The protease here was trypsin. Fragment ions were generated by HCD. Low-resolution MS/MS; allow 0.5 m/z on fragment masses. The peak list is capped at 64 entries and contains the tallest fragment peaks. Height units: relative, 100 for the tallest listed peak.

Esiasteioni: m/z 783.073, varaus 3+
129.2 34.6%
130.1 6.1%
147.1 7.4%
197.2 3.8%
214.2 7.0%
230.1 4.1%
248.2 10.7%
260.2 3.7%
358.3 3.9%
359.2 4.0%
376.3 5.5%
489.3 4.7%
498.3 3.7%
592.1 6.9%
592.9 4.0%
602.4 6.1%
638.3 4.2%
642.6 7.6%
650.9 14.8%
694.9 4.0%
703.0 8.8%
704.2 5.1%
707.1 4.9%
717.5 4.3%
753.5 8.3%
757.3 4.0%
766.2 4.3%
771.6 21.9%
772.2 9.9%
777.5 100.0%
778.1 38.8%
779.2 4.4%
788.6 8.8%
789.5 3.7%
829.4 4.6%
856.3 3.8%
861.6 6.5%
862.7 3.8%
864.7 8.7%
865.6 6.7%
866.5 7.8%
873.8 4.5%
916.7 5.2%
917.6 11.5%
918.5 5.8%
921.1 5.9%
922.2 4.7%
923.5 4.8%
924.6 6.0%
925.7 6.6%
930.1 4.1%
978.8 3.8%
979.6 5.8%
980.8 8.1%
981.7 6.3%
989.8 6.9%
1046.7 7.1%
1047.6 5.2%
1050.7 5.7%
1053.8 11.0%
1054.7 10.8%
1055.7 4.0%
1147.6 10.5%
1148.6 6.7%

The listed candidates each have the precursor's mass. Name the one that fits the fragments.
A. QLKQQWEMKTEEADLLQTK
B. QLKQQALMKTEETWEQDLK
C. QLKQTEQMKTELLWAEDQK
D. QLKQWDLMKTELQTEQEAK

A.

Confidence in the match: 99%
Peaks accounted for: 147.1 = y(1) +K; 248.2 = y(2) +T; 376.3 = y(3) +Q; 489.3 = y(4) +L; 602.4 = y(5) +L; 717.5 = y(6) +D; 788.6 = y(7) +A; 917.6 = y(8) +E; 1046.7 = y(9) +E; 1147.6 = y(10) +T; 861.6 = y(14)^2; 925.7 = y(15)^2 +Q; 989.8 = y(16)^2 +Q; 1053.8 = y(17)^2 +K; 703.0 = y(17)^3; 498.3 = b(4); 930.1 = b(15)^2; 1050.7 = b(17)^2 +LQ; 129.2 = y(1)-18; 358.3 = y(3)-18; 980.8 = y(16)-18^2; 923.5 = b(7)-18; 924.6 = b(7)-17; 772.2 = b(12)-17^2; 864.7 = b(14)-18^2; 214.2 = a(2); 771.6 = b(12)-18^2 or y(7)-17; 777.5 = parent-18^3; 789.5 = y(7) iso1; 918.5 = y(8) iso1; 1047.6 = y(9) iso1; 1148.6 = y(10) iso1